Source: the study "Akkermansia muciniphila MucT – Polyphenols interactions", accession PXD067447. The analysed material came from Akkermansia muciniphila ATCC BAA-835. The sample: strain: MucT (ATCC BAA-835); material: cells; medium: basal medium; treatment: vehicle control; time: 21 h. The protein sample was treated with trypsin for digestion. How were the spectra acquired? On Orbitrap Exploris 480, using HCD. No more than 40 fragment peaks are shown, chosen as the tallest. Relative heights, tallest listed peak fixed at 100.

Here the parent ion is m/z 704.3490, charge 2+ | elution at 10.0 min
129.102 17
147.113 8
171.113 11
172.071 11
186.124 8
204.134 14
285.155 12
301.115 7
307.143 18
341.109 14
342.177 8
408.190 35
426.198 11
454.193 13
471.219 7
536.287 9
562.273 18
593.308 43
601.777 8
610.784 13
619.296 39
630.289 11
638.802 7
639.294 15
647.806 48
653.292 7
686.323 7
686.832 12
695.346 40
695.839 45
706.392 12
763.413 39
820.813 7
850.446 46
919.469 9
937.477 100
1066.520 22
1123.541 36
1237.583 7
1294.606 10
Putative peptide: LGNGESSGLGKTCGK (99%)
PTMs: none | Molecular formula: C56H98N18O22S | Calculated monoisotopic mass: 1406.6824 Da | Backbone bonds with an ion: 14 of 14 | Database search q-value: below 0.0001 | From protein: Large ribosomal subunit protein uL15 (rplO, B2UQM8) | Location: 20-34 | Precursor neutral mass: 1406.683 Da | Stretches of unproven order: none
Assigned peaks:
y1 +K	147.11
y2 +G	204.13
y3 +C	307.14
y4 +T	408.19
y5 +K	536.29
y6 +G	593.31
y7 +L	706.39
y8 +G	763.41
y9 +S	850.45
y10 +S	937.48
y11 +E	1066.52
y12 +G	1123.54
y12++	562.27
y13 +N	1237.58
y13++	619.30
y14 +G	1294.61
y14++	647.81
b2 +LG	171.11
b3 +N	285.16
b4 +G	342.18
b5 +E	471.22
y1-H2O	129.10
y2-H2O	186.12
y10-H2O	919.47
y13-NH3++	610.78
y14-H2O++	638.80
y14-NH3++	639.29
b5-NH3	454.19
precursor-H2O++	695.35
precursor-NH3++	695.84
int. GN	172.07
int. NGE	301.12